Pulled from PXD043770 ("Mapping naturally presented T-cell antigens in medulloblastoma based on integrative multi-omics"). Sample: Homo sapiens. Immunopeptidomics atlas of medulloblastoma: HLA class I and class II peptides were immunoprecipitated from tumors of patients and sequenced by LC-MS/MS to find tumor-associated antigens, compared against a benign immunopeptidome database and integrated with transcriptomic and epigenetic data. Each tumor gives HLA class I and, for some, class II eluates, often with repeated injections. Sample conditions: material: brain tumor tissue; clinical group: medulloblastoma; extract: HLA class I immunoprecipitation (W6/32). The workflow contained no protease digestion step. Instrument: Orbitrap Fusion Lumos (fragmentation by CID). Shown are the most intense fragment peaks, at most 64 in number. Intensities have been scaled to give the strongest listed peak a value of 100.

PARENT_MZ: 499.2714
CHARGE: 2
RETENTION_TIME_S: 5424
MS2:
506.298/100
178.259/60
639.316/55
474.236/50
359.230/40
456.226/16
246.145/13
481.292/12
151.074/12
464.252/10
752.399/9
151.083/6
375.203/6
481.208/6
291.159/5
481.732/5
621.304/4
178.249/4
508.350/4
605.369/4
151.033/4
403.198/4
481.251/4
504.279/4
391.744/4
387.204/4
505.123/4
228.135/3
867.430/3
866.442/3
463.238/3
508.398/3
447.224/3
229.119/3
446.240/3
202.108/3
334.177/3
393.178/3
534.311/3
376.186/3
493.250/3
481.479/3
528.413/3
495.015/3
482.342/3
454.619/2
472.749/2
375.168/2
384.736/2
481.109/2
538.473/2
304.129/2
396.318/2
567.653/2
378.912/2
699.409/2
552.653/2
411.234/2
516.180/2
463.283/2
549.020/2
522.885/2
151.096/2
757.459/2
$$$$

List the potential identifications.
ASSFVFLNL - very high

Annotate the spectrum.
228.135,y2-H2O
229.119,y2-NH3
246.145,y2
334.177,int(SFV)
359.230,y3
375.168,b4-H2O
375.203,int(FLN)
393.178,b4
474.236,b5-H2O
506.298,y4
605.369,y5
621.304,b6-H2O
639.316,b6
752.399,b7
866.442,b8

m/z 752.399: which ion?
m/z 752.399 is identified as b7, representing the first 7 residues (ASSFVFL), charge 1+.

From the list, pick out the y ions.
y2, y3, y4 and y5.

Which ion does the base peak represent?
The peak at m/z 506.298 comes from y4, that is, the last 4 residues (FLNL), charge 1+.

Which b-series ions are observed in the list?
b4, b6, b7 and b8.